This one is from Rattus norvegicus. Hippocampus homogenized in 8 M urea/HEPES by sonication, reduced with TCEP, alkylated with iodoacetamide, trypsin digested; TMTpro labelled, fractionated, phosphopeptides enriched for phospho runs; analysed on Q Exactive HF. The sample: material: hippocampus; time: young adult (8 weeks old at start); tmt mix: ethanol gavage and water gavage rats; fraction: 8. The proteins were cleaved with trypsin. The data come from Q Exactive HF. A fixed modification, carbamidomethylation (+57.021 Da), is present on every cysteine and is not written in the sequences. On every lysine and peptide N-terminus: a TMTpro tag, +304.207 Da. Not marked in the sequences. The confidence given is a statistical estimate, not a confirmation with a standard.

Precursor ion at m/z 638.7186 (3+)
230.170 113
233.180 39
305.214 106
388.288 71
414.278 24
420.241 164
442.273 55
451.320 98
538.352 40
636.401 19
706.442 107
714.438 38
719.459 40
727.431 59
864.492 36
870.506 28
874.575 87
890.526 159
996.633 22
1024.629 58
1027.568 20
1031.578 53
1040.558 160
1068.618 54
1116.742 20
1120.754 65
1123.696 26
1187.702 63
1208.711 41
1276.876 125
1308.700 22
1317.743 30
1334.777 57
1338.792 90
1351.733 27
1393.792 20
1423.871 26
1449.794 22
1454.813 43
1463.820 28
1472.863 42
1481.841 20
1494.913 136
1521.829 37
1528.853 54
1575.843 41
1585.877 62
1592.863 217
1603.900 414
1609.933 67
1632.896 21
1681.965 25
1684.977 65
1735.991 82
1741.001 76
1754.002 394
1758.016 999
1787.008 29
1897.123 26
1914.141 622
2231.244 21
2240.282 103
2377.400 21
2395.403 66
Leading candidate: N[Deamidated]ATKPSPASK, probability 0.55
Labelled peaks: 305.214 tag ion; 420.241 b1; 451.320 y1; 538.352 y2; 706.442 y4; 890.526 y6; 996.633 a4; 1024.629 b4; 1208.711 b6; 1423.871 y8; 1494.913 y9; 1914.141 p